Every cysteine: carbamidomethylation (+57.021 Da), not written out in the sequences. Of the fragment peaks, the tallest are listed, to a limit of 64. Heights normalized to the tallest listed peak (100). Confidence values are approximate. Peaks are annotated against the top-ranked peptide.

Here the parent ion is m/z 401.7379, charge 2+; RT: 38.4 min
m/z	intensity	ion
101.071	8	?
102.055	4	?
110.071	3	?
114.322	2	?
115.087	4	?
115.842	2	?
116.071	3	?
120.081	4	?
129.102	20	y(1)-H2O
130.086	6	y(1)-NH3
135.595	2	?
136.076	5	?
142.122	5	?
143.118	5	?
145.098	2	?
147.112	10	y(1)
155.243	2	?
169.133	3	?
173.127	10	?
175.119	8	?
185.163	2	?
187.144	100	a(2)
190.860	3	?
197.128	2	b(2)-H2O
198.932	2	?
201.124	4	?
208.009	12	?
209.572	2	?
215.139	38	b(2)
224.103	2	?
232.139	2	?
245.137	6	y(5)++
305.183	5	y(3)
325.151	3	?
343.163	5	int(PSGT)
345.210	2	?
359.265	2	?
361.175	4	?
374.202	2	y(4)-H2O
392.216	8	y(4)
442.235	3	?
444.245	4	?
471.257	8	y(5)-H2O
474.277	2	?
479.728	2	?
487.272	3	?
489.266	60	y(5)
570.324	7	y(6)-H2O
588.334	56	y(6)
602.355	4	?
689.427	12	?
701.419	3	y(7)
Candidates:
#1 TIVPSGTK, 99%
Modified residues: none
Calculated monoisotopic mass: 801.4596 Da
Matched intensity: 70%
Protein: Probable 2-methylcitrate dehydratase (PDH1, Q12428)
Organism: Saccharomyces cerevisiae
Cleavage: one end was not made by the enzyme
Order not shown by the fragments: G6-T7

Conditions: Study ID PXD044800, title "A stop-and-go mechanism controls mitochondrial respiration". This one is from Saccharomyces cerevisiae. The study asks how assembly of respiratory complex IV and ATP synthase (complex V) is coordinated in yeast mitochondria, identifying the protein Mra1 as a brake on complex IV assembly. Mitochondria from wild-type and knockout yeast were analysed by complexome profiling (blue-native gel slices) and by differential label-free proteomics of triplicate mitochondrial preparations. Mitochondria solubilised in digitonin for blue-native PAGE slices, or in Laemmli buffer for SDS-PAGE sections; in-gel tryptic digestion; nano-LC C18 reversed phase; Orbitrap Exploris 480, positive mode, data-dependent HCD MS/MS, label-free. Recorded for this sample: material: mitochondria. The protease here was trypsin. Measured on Orbitrap Exploris 480.